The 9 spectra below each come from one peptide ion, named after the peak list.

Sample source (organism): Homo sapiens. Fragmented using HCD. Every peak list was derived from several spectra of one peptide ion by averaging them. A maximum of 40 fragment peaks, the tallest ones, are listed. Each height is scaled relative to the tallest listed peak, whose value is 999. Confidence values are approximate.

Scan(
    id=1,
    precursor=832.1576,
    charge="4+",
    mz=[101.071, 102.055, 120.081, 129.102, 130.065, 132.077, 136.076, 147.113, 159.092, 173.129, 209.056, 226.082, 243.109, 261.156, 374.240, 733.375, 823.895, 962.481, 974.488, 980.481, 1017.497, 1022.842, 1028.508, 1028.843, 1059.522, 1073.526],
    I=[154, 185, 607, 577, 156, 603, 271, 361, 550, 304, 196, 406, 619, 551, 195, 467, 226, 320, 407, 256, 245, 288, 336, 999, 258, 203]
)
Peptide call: NQYEALVETNRREVEQWFATQTEELNK
Assignment confidence: good, 90%
Next best: none in contention
Identified fragments: y25+++ iso1 (1028.843), b2 (243.109), imm. F (120.081), y1-H2O (129.102), y2 (261.156), imm. W (159.092), y6 (733.375), b2-NH3 (226.082), y1 (147.113), y25+++ (1028.508), y8 (962.481), imm. Y (136.076), b16++ (980.481), b17++ (1073.526), y3 (374.240), imm. E (102.055), imm. Q (101.071)

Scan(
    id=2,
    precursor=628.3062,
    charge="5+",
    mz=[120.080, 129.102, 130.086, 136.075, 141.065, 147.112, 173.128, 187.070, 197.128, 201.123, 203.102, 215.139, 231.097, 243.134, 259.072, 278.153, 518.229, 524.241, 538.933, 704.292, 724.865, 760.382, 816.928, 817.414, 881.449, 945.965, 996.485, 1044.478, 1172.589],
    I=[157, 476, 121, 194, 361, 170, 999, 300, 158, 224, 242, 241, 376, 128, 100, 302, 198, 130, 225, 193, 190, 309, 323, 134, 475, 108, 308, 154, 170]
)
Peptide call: ADLEM(ox)QIESLTEELAYLKKNHEEEMK
Assignment confidence: good, 90%
Next best: none in contention
Identified fragments: int SL-CO (173.128), y1-H2O (129.102), y14++ (881.449), int TE (231.097), y13++ (816.928), y12++ (760.382), y16++ (996.485), y2 (278.153), b2 (187.070), int TE-CO (203.102), int LT (215.139), int SL (201.123), y4-H2O (518.229), imm. Y (136.075), b6 (704.292), y11++ (724.865), y9 (1172.589), y1 (147.112), int LT-H2O (197.128), y8 (1044.478), int LE (243.134), y1-NH3 (130.086), y15++ (945.965)

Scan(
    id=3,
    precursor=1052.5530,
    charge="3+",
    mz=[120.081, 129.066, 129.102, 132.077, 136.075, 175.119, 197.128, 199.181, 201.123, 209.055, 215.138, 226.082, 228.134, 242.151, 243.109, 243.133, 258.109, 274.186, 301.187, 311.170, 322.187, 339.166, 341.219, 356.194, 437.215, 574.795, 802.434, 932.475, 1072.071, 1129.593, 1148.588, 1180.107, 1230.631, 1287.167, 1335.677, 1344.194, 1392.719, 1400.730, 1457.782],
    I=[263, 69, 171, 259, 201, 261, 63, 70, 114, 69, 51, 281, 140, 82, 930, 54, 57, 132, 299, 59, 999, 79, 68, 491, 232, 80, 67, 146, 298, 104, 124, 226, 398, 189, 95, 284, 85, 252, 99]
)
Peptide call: NQILNLTTDNANILLQIDNARLAADDFR
Assignment confidence: good, 90%
Next best: none in contention
Identified fragments: y2 (322.187), b2 (243.109), b3 (356.194), y22++ (1230.631), y19++ (1072.071), y24++ (1344.194), b2-NH3 (226.082), imm. F (120.081), y1 (175.119), y25++ (1400.730), y3 (437.215), y21++ (1180.107), y23++ (1287.167), int LN (228.134), y10 (1148.588), y20++ (1129.593), y24-NH3++ (1335.677), int QI (242.151), y10++ (574.795), b3-NH3 (339.166), int ILN (341.219), int LT-H2O (197.128), int AAD (258.109), int LT (215.138)

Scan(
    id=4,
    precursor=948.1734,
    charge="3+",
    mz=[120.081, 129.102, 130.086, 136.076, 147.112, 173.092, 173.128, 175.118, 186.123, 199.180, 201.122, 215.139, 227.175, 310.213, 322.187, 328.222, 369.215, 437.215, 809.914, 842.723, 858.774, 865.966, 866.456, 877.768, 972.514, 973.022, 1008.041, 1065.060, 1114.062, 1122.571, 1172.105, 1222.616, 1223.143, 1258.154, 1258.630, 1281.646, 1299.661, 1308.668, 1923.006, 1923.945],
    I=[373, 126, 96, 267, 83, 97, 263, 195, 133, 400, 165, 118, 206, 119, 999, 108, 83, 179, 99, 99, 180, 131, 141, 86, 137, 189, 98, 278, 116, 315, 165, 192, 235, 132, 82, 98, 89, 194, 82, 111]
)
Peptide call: ILTATVDNANVLLQIDNARLAADDFR
Assignment confidence: good, 90%
Next best: none in contention
Identified fragments: y2 (322.187), a2 (199.180), imm. F (120.081), y20++ (1122.571), y19++ (1065.060), int TV-CO (173.128), b2 (227.175), y1 (175.118), y24++ (1308.668), y22++ (1222.616), y17++ iso1 (973.022), y3 (437.215), int TV (201.122), y21++ (1172.105), y15++ iso1 (866.456), y17++ (972.514), y23++ (1258.154), y15++ (865.966), b3-H2O (310.213), int LT (215.139), y20-NH3++ (1114.062), b3 (328.222), y18++ (1008.041), int TA (173.092), y24-H2O++ (1299.661)

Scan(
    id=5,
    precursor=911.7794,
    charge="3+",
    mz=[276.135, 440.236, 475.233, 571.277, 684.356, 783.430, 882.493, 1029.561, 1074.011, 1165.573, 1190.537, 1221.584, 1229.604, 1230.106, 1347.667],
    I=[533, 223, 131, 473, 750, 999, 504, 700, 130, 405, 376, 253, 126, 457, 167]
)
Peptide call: FQQAIDSREDPVSC(cam)AFVVLMAHGR
Assignment confidence: good, 90%
Next best: none in contention
Identified fragments: y7 (783.430), y6 (684.356), y9 (1029.561), b2 (276.135), y8 (882.493), y5 (571.277), y21++ (1165.573), b10 (1190.537), y4 (440.236), y12 (1347.667), b4 (475.233), y22++ (1229.604)

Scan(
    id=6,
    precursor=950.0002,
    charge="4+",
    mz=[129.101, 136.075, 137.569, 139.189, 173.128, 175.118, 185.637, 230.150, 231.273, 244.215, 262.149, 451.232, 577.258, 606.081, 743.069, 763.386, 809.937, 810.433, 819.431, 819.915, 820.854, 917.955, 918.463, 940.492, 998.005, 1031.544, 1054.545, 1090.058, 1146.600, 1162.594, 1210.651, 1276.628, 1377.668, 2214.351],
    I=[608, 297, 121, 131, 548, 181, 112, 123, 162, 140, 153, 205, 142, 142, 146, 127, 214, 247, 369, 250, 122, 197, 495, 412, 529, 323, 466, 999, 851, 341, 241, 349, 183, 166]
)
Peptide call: LLRDYQELMNTKLALDLEIATYRTLLEGEESR
Assignment confidence: good, 90%
Next best: none in contention
Identified fragments: y19++ (1090.058), y20++ (1146.600), y17++ (998.005), b7 (918.463), y18++ (1054.545), y16++ (940.492), y14++ (819.431), b10 (1276.628), b9 (1162.594), b8 (1031.544), imm. Y (136.075), y14-H2O++ (810.433), y21++ (1210.651), b13++ (809.937), b7-NH3++ (451.232), b11 (1377.668), y1 (175.118), y2 (262.149), y5 (577.258), int TK (230.150)

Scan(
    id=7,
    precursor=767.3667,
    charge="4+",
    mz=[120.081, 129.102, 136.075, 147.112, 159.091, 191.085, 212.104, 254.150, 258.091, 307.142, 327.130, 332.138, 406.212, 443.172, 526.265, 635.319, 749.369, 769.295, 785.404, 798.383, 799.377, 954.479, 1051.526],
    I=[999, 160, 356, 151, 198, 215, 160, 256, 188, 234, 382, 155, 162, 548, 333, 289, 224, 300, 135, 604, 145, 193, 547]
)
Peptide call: GTLQGLVSWGTFPC(cam)GQPNDPGVYTQVC(cam)K
Assignment confidence: good, 90%
Next best: none in contention
Identified fragments: imm. F (120.081), y6 (798.383), int PC(cam)GQ (443.172), y9 (1051.526), int PND (327.130), imm. Y (136.075), y9++ (526.265), y5 (635.319), b3-H2O (254.150), y2 (307.142), imm. W (159.091), y8 (954.479), int PC(cam) (258.091), y3 (406.212), int PN (212.104), y1-H2O (129.102), y1 (147.112), y6 iso1 (799.377)

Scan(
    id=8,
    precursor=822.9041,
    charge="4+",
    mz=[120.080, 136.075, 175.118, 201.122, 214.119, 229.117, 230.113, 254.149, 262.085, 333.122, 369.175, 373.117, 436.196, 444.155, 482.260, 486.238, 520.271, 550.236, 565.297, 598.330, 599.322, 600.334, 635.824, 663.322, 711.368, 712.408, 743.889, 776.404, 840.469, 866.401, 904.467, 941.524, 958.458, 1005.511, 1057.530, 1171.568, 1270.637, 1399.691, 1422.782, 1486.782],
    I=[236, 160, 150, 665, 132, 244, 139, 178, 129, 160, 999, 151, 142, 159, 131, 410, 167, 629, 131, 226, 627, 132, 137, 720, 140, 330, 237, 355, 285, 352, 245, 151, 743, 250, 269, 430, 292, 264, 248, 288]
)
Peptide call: DLRNVSTGDVNVEM(ox)NAAPGVDLTQLLNNM(ox)R
Assignment confidence: firm, 99%
Next best: none in contention
Identified fragments: int PGVD (369.175), b9 (958.458), y5 (663.322), a2 (201.122), y4 (550.236), y5-CH4SO (599.322), b11 (1171.568), y4-CH4SO (486.238), y6 (776.404), b16++ (866.401), y6-CH4SO (712.408), b12 (1270.637), y13 (1486.782), y7-CH4SO (840.469), b10 (1057.530), b13 (1399.691), y8 (1005.511), y13-CH4SO (1422.782), y7 (904.467), b2 (229.117), y13++ (743.889), b5 (598.330), int PGV (254.149), int M(ox)NA (333.122), y8-CH4SO (941.524), y1 (175.118), y3 (436.196), int TQ (230.113), b12++ (635.824), int NV (214.119), y5-CH4SO iso1 (600.334), int PGVDL (482.260), int M(ox)N (262.085)

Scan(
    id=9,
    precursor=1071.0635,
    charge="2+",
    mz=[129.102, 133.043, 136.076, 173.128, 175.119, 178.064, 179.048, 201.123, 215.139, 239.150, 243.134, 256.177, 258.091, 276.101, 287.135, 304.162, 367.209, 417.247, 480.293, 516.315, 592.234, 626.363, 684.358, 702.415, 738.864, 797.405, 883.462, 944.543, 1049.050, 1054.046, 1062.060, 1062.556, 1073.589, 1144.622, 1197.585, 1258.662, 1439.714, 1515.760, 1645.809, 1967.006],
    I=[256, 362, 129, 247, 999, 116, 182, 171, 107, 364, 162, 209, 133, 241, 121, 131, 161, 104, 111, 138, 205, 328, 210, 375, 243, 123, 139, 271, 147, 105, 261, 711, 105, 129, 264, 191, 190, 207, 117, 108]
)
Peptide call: VRQLEQENAELEATLLER
Assignment confidence: firm, 99%
Next best: none in contention
Identified fragments: y1 (175.119), parent-NH3++ (1062.556), y6 (702.415), b2-NH3 (239.150), b5 (626.363), y8 (944.543), b10 (1197.585), parent-H2O++ (1062.060), b2 (256.177), y13 (1515.760), y11 (1258.662), b12 (1439.714), int LE (243.134), b3-NH3 (367.209), b7 (883.462), y2 (304.162), y10 (1144.622), b14-H2O++ (797.405), y2-NH3 (287.135), b4-NH3 (480.293), b17 (1967.006), int TL (215.139), y9 (1073.589), y3 (417.247)